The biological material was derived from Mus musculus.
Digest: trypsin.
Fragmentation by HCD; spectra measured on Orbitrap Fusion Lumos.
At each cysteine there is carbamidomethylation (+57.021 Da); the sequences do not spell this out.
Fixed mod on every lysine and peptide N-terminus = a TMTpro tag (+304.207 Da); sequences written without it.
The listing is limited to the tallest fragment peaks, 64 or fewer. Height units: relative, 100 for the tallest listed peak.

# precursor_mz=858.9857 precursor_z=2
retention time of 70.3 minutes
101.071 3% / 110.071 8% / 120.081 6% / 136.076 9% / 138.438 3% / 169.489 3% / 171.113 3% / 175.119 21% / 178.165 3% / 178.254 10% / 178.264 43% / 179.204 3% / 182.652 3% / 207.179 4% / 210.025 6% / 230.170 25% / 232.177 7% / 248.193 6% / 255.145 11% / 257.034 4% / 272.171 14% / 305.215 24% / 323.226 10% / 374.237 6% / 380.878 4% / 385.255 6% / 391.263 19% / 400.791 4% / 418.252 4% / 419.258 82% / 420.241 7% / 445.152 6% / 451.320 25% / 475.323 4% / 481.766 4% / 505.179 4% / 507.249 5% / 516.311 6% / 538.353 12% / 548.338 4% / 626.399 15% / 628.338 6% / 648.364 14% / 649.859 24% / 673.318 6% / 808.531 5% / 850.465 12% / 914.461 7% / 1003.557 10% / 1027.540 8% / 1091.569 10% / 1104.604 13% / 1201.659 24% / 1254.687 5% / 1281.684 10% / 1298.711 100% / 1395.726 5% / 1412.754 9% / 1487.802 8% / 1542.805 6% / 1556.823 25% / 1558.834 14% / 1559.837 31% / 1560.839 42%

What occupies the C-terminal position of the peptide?
R, that is, arginine.

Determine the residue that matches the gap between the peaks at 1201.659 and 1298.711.
Spacing 97.052 -> proline (P), residue mass 97.053.

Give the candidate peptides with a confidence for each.
NPPTFTELQLPR (99%)

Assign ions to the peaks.
Q immonium at 101.071 | F immonium at 120.081 | y1 at 175.119 | y2-17 at 255.145 | y2 at 272.171 | whole tag at 305.215 | y3 at 385.255 | a1 at 391.263 | b1 at 419.258 | b2 at 516.311 | y5 at 626.399 | y11^2 at 649.859 | PPTFTE internal at 673.318 | precursor-17^2 at 850.465 | y8 at 1003.557 | b7 at 1091.569 | y9 at 1104.604 | y10 at 1201.659 | y11-17 at 1281.684 | y11 at 1298.711

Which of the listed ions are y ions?
y1, y2, y3, y5, y8, y9, y10 and y11.